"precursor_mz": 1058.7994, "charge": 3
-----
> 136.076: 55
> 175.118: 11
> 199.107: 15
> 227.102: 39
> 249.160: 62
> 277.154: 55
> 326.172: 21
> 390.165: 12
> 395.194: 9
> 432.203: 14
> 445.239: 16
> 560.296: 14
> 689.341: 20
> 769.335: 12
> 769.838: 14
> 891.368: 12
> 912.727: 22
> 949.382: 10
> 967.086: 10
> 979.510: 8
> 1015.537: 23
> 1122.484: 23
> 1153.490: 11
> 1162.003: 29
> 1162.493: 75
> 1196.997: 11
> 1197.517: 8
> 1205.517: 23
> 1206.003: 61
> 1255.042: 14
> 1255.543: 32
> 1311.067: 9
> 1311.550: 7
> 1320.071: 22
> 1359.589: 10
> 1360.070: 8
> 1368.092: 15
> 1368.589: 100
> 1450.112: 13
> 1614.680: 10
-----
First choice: YLYPEVSPLSEDEDRGSDSSGSDEKPC(cam)R
Estimated confidence: highly likely
Next best: nothing close
Modifications: carbamidomethylation on C27
Chemical formula: C131H200N36O54S
Theoretical neutral mass: 3173.3731 Da
Precursor mass error: +1.0 ppm
Measured neutral mass: 3173.376 Da
Stretches of unproven order: Y1-L2, P4-E5, P8-D12, E13-D14, R15-D18, S19-D23, P26-C27
Assigned peaks: 249.160 = a2 | 277.154 = b2 | 136.076 = imm Y | 227.102 = int(PE) | 1255.543 = y23++ 13C | 1162.003 = y21++ | 1122.484 = y10 | 1205.517 = y22++ | 326.172 = int(PEV) | 689.341 = y5 | 1368.092 = y25++ | 199.107 = int(PE-CO) | 432.203 = y3 | 560.296 = y4 | 769.838 = y14++ 13C | 1255.042 = y23++ | 891.368 = y16++ | 390.165 = int(YPE) | 769.335 = y14++ | 175.118 = y1 | 1153.490 = y21-NH3++ | 1196.997 = y22-NH3++ | 1359.589 = y25-NH3++ | 1311.067 = y24-NH3++

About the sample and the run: Recorded for this sample: run type: standard. Fragmentation type: HCD. The sample consists of synthetic peptides.